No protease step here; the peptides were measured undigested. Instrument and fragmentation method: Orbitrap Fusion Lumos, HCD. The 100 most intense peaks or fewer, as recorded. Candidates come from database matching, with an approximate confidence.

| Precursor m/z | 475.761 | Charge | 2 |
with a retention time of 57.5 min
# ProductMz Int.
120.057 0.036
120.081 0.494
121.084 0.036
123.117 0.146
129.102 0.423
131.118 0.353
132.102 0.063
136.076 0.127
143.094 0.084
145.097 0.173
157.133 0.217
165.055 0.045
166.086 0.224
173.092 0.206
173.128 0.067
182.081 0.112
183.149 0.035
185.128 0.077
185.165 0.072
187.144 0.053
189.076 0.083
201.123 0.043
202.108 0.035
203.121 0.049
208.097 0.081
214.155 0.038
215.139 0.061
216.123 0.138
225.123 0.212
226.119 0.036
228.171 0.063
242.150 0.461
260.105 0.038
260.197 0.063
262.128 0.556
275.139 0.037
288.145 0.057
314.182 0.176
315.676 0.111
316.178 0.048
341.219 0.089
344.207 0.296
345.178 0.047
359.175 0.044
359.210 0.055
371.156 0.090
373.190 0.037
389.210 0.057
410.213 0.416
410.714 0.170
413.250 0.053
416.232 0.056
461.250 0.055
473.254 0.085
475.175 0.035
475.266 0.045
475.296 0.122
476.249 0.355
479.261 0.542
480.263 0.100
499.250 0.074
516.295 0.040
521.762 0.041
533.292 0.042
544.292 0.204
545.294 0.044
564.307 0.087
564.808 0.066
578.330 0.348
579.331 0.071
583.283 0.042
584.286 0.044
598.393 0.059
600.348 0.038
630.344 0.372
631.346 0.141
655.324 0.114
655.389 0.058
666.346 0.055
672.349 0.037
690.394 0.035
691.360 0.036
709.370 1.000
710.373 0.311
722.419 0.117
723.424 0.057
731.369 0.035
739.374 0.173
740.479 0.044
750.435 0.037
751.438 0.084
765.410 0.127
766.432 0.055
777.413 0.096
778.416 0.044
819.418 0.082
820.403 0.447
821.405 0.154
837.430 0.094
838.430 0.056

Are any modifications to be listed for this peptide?
No, there is none to report.

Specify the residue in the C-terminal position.
Phenylalanine [F].

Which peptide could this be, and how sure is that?
- IQMVKGGAF 99%

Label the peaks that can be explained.
- 120.081: imm. F
- 121.084: imm. F isotope
- 166.086: y1+
- 214.155: a2+
- 225.123: b2-NH3+
- 242.150: b2+
- 314.182: KGGA internal
- 359.175: QMV internal
- 359.210: MVK internal
- 373.190: b3+
- 416.232: MVKG internal
- 479.261: y5+
- 480.263: y5+ isotope
- 578.330: y6+
- 579.331: y6+ isotope
- 600.348: b5+
- 709.370: y7+
- 710.373: y7+ isotope
- 820.403: y8-NH3+
- 821.405: y8-NH3+ isotope
- 837.430: y8+
- 838.430: y8+ isotope

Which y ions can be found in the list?
y1, y5, y6, y7 and y8.

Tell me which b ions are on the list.
b2, b3 and b5.

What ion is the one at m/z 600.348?
mz=600.348; ion=b5+; description=the first 5 residues (IQMVK), charge 1+

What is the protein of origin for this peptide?
EH domain-containing protein 3 (EHD3, Q9NZN3), residues 406 to 414.